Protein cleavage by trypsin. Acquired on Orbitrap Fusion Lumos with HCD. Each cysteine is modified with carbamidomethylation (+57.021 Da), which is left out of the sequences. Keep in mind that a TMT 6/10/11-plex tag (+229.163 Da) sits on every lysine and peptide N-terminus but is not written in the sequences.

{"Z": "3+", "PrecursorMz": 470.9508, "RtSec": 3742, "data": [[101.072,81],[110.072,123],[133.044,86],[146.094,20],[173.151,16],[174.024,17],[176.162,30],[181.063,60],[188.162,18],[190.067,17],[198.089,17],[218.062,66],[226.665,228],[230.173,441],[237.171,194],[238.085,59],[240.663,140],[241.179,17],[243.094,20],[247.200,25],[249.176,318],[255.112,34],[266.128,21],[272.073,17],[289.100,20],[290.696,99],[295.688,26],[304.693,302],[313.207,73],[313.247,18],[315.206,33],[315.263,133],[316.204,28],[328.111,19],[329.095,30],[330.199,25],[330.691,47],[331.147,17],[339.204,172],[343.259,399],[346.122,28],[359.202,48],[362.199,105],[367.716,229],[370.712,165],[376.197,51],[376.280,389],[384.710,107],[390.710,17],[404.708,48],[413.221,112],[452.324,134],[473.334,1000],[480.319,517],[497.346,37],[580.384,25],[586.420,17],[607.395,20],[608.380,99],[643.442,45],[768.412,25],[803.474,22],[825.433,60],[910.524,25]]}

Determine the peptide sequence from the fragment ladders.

The neutral mass calculated from the precursor m/z 470.9508 and charge 3+ is 1409.831 Da.

For the y series, read from the C-terminus and start from water plus a proton (19.018):
y1 376.280: +357.262 = K(+229.16)
y2 473.334: +97.054 = P
y3 586.420: +113.086 = L/I
y4 643.442: +57.022 = G
y5 803.474: +160.032 = C(+57.02)
Delta (MH+ - last y): 607.36 = residues left unassigned

Stepping through the b ions from the N-terminus, beginning from a proton (1.007):
b1 343.259: +342.252 = L/I with the terminal +229.16
b2 480.319: +137.060 = H
b3 608.380: +128.061 = Q
b4 768.412: +160.032 = C(+57.02)
b5 825.433: +57.021 = G
Mass difference, last b ion to MH+ minus H2O: 567.39 = residues left unassigned

Spectrum assigned to LHQCGLPK (calc. 1409.822 Da). The steps do not tell L from I, so the letters chosen there are not shown by the ladders.

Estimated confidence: high, 99%
Peaks accounted for: {"101.072": "Imm-Q", "110.072": "Imm-H", "133.044": "Imm-C(cam)", "190.067": "internal-CG-CO", "218.062": "internal-CG", "230.173": "whole tag", "237.171": "y2++", "240.663": "b2++", "266.128": "internal-HQ", "289.100": "internal-QC", "295.688": "b3-H2O++", "304.693": "b3++", "315.263": "a1", "331.147": "internal-CGL", "343.259": "b1", "346.122": "internal-QCG", "376.197": "b4-NH3++", "376.280": "y1", "384.710": "b4++", "404.708": "b5-NH3++", "413.221": "b5++", "452.324": "a2", "473.334": "y2", "480.319": "b2", "580.384": "a3", "586.420": "y3", "608.380": "b3", "643.442": "y4", "768.412": "b4", "803.474": "y5", "825.433": "b5"}